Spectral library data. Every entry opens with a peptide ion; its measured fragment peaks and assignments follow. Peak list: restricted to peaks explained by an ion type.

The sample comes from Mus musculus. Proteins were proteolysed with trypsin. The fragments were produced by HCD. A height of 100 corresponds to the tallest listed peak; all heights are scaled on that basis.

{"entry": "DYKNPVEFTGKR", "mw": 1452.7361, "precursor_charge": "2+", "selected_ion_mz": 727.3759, "peaks": [[120.081,5.70,"F immonium"],[136.076,8.09,"Y immonium"],[175.119,20.53,"y1+"],[251.102,12.30,"a2+"],[389.181,7.39,"b3-H2O+"],[406.208,5.47,"int(YKN)"],[407.189,8.19,"b3+"],[467.259,4.94,"y8++"],[503.227,7.83,"b4-H2O+"],[504.209,10.07,"b4-NH3+"],[521.234,28.25,"b4+"],[524.282,5.63,"y9++"],[588.335,13.58,"y10++"],[608.355,8.50,"y5+"],[669.863,9.18,"y11++"],[718.857,14.35,"precursor-NH3++"],[737.399,10.04,"y6+"],[933.515,100.00,"y8+"],[1030.524,4.76,"y9-NH3+"],[1047.559,42.68,"y9+"]]}
Probability correct: 99%

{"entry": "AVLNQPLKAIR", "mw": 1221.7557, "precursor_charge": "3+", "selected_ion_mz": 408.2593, "peaks": [[86.097,90.77,"L/I immonium"],[101.071,19.07,"Q immonium"],[143.118,100.00,"a2+"],[158.093,7.62,"y1-NH3+"],[171.113,28.67,"b2+"],[175.119,57.52,"y1+"],[288.202,8.64,"y2+"],[349.240,10.68,"y6++"],[356.191,6.63,"int(LNQ)"],[359.240,13.75,"y3+"],[404.756,20.59,"y7-NH3++"],[461.776,7.24,"y8-NH3++"],[470.290,18.14,"y8++"],[518.318,6.57,"y9-NH3++"],[526.832,31.56,"y9++"],[697.471,73.31,"y6+"],[825.531,10.03,"y7+"]]}
Probability correct: 99%

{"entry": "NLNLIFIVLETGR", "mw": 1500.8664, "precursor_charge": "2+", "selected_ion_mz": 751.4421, "peaks": [[120.081,100.00,"F immonium"],[175.119,54.39,"y1+"],[200.139,47.46,"a2+"],[228.134,86.87,"b2+"],[333.190,11.80,"y3+"],[341.219,13.85,"int(LNL)"],[342.177,42.97,"b3+"],[455.262,22.83,"b4+"],[462.230,12.98,"y4+"],[575.312,12.45,"y5+"],[674.382,29.52,"y6+"],[787.461,21.98,"y7+"],[934.533,98.10,"y8+"],[1047.617,46.68,"y9+"],[1160.696,15.28,"y10+"],[1274.735,19.70,"y11+"]]}
Probability correct: 99%